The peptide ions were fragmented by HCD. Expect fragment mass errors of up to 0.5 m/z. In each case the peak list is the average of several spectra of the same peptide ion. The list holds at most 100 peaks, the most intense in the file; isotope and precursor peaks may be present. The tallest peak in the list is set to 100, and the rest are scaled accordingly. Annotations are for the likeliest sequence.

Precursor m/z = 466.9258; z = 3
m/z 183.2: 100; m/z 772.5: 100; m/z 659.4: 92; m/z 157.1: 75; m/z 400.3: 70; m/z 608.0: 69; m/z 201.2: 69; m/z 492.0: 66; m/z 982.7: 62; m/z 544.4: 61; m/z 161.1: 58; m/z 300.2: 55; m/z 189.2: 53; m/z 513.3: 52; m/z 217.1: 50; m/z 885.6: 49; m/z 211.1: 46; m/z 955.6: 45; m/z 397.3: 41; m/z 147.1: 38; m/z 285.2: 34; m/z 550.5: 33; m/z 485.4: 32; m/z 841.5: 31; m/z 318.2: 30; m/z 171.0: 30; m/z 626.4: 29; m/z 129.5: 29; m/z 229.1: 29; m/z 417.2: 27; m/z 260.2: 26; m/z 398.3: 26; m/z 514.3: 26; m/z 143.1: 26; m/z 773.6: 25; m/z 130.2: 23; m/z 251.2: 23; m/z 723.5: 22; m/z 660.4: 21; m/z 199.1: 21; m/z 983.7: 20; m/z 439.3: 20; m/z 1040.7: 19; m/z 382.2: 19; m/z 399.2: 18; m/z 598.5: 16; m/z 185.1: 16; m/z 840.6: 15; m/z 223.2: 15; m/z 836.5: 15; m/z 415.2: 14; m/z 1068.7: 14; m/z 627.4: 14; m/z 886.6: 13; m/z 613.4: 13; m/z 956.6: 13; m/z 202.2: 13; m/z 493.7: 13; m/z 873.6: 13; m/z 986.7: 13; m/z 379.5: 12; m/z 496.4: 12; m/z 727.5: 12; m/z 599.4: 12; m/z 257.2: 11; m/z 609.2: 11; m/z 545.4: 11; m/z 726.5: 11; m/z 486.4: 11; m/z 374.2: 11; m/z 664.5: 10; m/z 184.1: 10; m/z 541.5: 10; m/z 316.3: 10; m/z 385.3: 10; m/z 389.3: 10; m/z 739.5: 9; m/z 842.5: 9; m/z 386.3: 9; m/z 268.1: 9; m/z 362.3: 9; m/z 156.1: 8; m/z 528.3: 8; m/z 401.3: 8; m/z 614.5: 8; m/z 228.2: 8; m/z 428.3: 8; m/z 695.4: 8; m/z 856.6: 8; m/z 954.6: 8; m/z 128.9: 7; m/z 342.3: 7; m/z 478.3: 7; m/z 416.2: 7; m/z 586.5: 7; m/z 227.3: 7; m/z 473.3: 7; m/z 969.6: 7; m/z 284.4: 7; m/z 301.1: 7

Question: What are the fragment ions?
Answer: 147.1 [y1]; 260.2 [y2]; 397.3 [y3]; 544.4 [y4]; 659.4 [y5]; 772.5 [y6]; 885.6 [y7]; 982.7 [y8]; 492.0 [y8^2]; 541.5 [y9^2]; 189.2 [b2]; 318.2 [b3]; 417.2 [b4]; 428.3 [b8^2]; 130.2 [y1-NH3]; 300.2 [b3-H2O]; 161.1 [a2]; 389.3 [a4]; 545.4 [y4+i]; 660.4 [y5+i]; 773.6 [y6+i]; 886.6 [y7+i]; 983.7 [y8+i]

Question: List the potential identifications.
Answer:
- TSEVPLIDFHLK: 0.99

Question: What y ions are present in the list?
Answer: y1, y2, y3, y4, y5, y6, y7, y8 and y9.